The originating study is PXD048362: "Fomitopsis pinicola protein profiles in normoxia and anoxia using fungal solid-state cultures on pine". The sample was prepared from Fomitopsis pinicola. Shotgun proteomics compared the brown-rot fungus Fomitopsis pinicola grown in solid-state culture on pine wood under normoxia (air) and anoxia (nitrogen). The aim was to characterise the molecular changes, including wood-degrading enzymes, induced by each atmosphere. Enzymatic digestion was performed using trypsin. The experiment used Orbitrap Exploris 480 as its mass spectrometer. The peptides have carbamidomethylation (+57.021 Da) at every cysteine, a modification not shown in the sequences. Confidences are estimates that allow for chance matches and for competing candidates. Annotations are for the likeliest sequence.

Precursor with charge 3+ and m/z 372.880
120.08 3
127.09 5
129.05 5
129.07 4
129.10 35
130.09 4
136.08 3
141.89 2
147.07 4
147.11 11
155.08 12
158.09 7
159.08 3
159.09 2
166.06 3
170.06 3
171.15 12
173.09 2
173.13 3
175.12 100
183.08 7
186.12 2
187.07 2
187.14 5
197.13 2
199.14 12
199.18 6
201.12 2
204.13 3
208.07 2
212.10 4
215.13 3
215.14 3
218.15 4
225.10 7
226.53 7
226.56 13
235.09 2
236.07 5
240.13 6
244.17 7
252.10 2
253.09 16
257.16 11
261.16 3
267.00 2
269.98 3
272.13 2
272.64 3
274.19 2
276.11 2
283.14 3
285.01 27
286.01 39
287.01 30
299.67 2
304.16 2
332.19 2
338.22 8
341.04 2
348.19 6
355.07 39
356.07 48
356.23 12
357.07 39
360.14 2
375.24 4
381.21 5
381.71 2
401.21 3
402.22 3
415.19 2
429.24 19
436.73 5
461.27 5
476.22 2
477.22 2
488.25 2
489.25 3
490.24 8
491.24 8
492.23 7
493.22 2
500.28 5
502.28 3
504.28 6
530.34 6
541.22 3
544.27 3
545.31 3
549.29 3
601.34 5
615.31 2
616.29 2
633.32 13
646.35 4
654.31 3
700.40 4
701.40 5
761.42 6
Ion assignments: 175.12 [y1], 633.32 [y5], 257.16 [y2-NH3], 158.09 [y1-NH3], 504.28 [y4], 199.18 [a2], 761.42 [y6], 381.21 [y6++], 436.73 [y7-H2O++], 375.24 [y3], 502.28 [y8++], 360.14 [internal-EET], 616.29 [y5-NH3], 274.19 [y2], 615.31 [y5-H2O]
Candidate: IIEKEETVR
ID confidence: 99%
Not ruled out: n/a
Formula: C48H85N13O17
Monoisotopic mass: 1115.6186 Da
Explained intensity: 22%
Order not shown by the fragments: I2-E3